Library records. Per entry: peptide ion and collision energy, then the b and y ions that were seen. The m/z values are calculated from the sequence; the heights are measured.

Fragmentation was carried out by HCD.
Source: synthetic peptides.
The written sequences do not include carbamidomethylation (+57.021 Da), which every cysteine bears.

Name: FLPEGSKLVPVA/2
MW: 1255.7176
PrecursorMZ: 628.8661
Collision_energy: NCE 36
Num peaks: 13
189.12 12 y2
261.16 20 b2
286.18 100 y3
385.24 7 y4
498.79 22 y10²⁺
584.34 16 b11²⁺
626.42 2 y6
759.40 3 b7
770.48 12 y8
872.49 8 b8
899.52 13 y9
971.56 10 b9
996.57 13 y10

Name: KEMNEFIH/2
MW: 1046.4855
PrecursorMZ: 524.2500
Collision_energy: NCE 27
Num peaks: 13
156.08 100 y1
258.14 3 b2
269.16 12 y2
389.19 3 b3
416.23 6 y3
503.23 1 b4
545.27 3 y4
632.27 6 b5
659.31 8 y5
779.34 11 b6
790.36 26 y6
892.42 36 b7
919.40 31 y7

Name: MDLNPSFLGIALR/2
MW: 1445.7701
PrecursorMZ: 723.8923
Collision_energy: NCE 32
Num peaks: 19
175.12 6 y1
247.07 32 b2
288.20 3 y2
359.24 8 y3
360.16 15 b3
472.32 2 y4
474.20 7 b4
487.30 14 y9²⁺
529.35 19 y5
544.32 2 y10²⁺
571.25 1 b5
642.43 15 y6
789.50 11 y7
805.35 1 b7
876.53 12 y8
973.58 100 y9
1087.63 15 y10
1200.71 3 y11
1315.74 2 y12

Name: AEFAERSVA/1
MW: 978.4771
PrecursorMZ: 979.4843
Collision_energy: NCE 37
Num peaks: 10
201.09 100 b2
348.16 97 b3
419.19 31 b4
432.26 27 y4
548.24 16 b5
632.34 17 y6
704.34 37 b6
779.40 48 y7
791.37 13 b7
908.45 62 y8

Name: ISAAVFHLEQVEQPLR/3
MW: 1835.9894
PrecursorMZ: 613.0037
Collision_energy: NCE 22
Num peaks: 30
175.12 1 y1
201.12 15 b2
272.16 1 b3
321.68 1 y5²⁺
343.20 3 b4
371.22 1 y6²⁺
385.26 7 y3
435.25 1 y7²⁺
442.27 1 b5
484.76 1 b9²⁺
513.31 6 y4
548.79 6 b10²⁺
589.33 1 b6
598.33 3 b11²⁺
624.84 3 y10²⁺
642.36 8 y5
662.85 4 b12²⁺
698.37 13 y11²⁺
726.39 1 b7
726.88 2 b13²⁺
741.43 4 y6
747.91 18 y12²⁺
783.43 27 y13²⁺
818.94 100 y14²⁺
862.46 97 y15²⁺
869.48 3 y7
968.52 2 b9
998.53 2 y8
1096.58 3 b10
1111.61 1 y9

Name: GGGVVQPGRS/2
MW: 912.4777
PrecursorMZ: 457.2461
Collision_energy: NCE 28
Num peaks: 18
106.05 11 y1
115.05 2 b2
172.07 7 b3
262.15 1 y2
271.14 46 b4
272.65 1 y5²⁺
319.17 2 y3
322.18 6 y6²⁺
370.21 16 b5
371.71 1 y7²⁺
400.22 1 y8²⁺
416.23 100 y4
428.74 1 y9²⁺
498.27 4 b6
544.28 58 y5
643.35 87 y6
742.42 2 y7
799.44 2 y8

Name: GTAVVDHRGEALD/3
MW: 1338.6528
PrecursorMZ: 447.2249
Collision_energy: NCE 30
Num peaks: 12
134.04 100 y1
159.08 13 b2
329.18 5 b4
506.25 14 y9²⁺
511.75 27 b10²⁺
547.27 38 b11²⁺
555.78 6 y10²⁺
591.30 20 y11²⁺
603.81 14 b12²⁺
797.39 8 y7
912.42 10 y8
1011.49 9 y9

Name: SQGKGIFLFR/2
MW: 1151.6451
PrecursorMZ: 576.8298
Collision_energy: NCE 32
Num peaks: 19
175.12 13 y1
216.10 36 b2
273.12 10 b3
322.19 8 y2
401.21 2 b4
435.27 9 y3
440.77 9 y7²⁺
458.24 5 b5
469.28 21 y8²⁺
533.31 6 y9²⁺
571.32 4 b6
582.34 34 y4
695.42 14 y5
718.39 2 b7
752.45 100 y6
831.47 1 b8
880.54 13 y7
937.56 78 y8
978.54 1 b9

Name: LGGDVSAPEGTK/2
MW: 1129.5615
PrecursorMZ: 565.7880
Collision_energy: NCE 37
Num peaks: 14
147.11 15 y1
171.11 30 b2
228.13 11 b3
248.16 3 y2
305.18 20 y3
343.16 30 b4
434.22 4 y4
531.28 100 y5
602.31 26 y6
689.35 65 y7
788.41 17 y8
903.44 5 y9
960.46 14 y10
1017.48 31 y11

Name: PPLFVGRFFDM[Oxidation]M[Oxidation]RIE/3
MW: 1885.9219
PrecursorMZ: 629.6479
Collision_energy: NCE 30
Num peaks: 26
148.06 9 y1
195.11 19 b2
261.14 2 y2
308.20 21 b3
384.23 9 b7²⁺
413.68 1 y6²⁺
417.25 4 y3
455.27 12 b4
457.77 1 b8²⁺
487.21 1 y7²⁺
531.30 3 b9²⁺
554.33 6 b5
560.74 1 y8²⁺
564.28 4 y4
588.81 43 b10²⁺
638.79 1 y9²⁺
662.33 4 b11²⁺
667.30 26 y10²⁺
711.32 20 y5
716.84 36 y11²⁺
790.37 100 y12²⁺
826.34 3 y6
846.92 50 y13²⁺
870.44 3 b14²⁺
895.44 92 y14²⁺
1120.48 1 y8